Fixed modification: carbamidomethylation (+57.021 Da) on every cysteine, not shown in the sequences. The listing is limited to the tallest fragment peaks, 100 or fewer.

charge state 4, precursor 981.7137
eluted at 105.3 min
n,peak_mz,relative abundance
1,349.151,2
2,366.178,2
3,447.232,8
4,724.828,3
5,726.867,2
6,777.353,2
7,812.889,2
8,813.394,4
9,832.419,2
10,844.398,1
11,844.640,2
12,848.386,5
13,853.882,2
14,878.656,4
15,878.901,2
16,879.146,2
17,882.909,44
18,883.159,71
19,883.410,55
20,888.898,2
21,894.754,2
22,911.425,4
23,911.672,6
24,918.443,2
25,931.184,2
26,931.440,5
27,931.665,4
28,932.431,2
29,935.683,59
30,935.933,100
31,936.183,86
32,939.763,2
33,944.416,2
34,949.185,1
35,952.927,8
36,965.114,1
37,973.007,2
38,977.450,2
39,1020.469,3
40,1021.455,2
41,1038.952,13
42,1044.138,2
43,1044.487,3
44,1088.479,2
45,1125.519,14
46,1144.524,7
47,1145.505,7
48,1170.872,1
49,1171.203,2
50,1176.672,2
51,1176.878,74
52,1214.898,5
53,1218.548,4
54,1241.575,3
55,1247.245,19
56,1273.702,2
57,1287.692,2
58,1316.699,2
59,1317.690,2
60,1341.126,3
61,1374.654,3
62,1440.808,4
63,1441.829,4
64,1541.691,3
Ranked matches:
1. AIPNPGPFANEREIQNVGDQAQENRASGDAGSADGQSR - fairly high, 90%
Theoretical neutral mass: 3922.8179 Da | Error: +2.0 ppm | Matched intensity: 63% | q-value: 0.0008 | Observed mass: 3922.826 Da | Stretches of unproven order: A1-I2, P7-F8, N10-E13, I14-Q15, G18-D19, A21-E23, N24-D29, G31-D34, G35-R38
Identified fragments:
935.933 y36^4+ isotope
936.183 y36^4+ 2nd isotope
1176.878 y34^3+
935.683 y36^4+
1247.245 y36^3+
1125.519 y32^3+
1038.952 y21^2+
447.232 y4
952.927 y19^2+
1145.505 y23^2+
1144.524 y33^3+
911.672 y35^4+ isotope
848.386 y9
1214.898 y35^3+
911.425 y35^4+
1020.469 y29^3+
724.828 y15^2+
1044.138 y30^3+
366.178 PNPG internal
1088.479 y22^2+
944.416 y19-17^2+
977.450 parent-17^4+
888.898 y18^2+
777.353 y8
844.398 y25^3+

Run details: Species sampled: Mus musculus. The study asks how the mRNA-binding protein CLUH organises mitochondrial metabolism in liver cells in response to nutrients. Label-free proteomics compared primary hepatocytes from liver-specific Cluh knockout mice and wild-type littermates, under basal glucose-rich medium and after 2 h of HBSS starvation. For digestion, trypsin was used. MS/MS on Q Exactive, fragmentation by HCD.